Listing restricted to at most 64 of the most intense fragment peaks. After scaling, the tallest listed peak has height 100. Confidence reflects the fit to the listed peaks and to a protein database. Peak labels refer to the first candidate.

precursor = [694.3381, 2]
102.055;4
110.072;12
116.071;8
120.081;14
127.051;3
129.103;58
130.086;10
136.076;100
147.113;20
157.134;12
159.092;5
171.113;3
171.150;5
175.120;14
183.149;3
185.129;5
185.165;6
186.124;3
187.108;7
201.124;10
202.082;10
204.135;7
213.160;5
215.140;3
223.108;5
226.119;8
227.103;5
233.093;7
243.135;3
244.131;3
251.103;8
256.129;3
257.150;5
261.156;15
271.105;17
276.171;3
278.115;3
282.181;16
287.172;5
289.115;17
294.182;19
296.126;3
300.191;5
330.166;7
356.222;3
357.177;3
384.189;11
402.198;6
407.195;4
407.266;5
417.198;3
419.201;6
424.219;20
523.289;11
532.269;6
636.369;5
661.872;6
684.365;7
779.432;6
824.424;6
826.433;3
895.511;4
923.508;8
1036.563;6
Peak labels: 129.10 is y1-H2O, 130.09 is y1-NH3, 136.08 is Y immonium, 147.11 is y1, 244.13 is y2-NH3, 261.16 is y2, 330.17 is internal SVE(me), 407.20 is y3-NH3, 417.20 is internal SSVE(me), 424.22 is y3, 523.29 is y4, 636.37 is y5, 779.43 is y6
Interpretation: GDYSSVE(me)IVYNK (probable, 90%)
Molecular formula: C62H94N14O22
Monoisotopic mass: 1386.6667 Da
Explained intensity: 43%
From protein: ATP synthase subunit gamma (NCU09119, Q7S2M9)
Location: 178-189
Protein's organism: Neurospora crassa
Stretches of unproven order: G1-V6

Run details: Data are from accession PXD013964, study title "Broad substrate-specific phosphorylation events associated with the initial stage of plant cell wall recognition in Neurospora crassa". Derived from Neurospora crassa. Recorded for this sample: strain: FGSC 2489; genotype: wild type; medium: Vogel's salts, pre-grown on 2% sucrose; treatment: D-galacturonic acid + L-rhamnose; dose: 1 mM each; time: 2 minute. The proteins underwent trypsin digestion. Acquired on Q Exactive.